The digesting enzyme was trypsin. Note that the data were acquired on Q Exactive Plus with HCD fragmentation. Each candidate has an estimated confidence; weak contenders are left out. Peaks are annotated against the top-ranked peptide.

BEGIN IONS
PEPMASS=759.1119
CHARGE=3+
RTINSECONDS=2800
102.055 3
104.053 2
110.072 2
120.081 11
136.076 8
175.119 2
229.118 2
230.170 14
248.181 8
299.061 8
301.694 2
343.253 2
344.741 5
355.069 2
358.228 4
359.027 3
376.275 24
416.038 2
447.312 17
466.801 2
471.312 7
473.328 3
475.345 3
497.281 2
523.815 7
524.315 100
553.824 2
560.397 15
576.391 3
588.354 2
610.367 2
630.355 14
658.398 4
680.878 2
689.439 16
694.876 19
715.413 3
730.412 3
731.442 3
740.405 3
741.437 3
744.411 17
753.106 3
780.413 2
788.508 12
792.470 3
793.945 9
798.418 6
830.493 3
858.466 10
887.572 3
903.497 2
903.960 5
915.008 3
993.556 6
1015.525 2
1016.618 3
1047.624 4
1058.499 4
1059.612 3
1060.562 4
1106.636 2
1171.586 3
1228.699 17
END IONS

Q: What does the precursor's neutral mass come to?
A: 2274.314 Da; that is (m/z − 1.00728) times 3.

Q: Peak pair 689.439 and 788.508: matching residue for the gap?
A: The distance between the peaks is 99.069, which fits the residue mass of valine (V), 99.068.

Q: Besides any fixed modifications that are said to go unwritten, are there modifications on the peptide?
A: Yes. Modification(s): a TMT 6/10/11-plex tag on the N-terminus, a TMT 6/10/11-plex tag on K2 and a TMT 6/10/11-plex tag on K14.

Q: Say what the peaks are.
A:
376.275  y1 +K(+229.16)
447.312  y2 +A
560.397  y3 +L
689.439  y4 +E
788.508  y5 +V
887.572  y6 +V
1016.618  y7 +E
1228.699  y9 +PD
344.741  b2(2+) +(+229.16)-TK(+229.16)
466.801  b4(2+) +PF
1047.624  b5 +D
524.315  b5(2+)
630.355  b7(2+) +PD
694.876  b8(2+) +E
744.411  b9(2+) +V
793.945  b10(2+) +V
858.466  b11(2+) +E
915.008  b12(2+) +L
753.106  precursor-H2O(3+)
229.118  internal EV
102.055  imm. E
120.081  imm. F
230.170  cleaved tag

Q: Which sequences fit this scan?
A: (+229.16)-TK(+229.16)PFDPDEVVELAK(+229.16) - 0.99

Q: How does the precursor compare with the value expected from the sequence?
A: The mass error is +2.6 ppm, as the calculated m/z is 759.1099.

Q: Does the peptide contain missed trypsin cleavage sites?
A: No.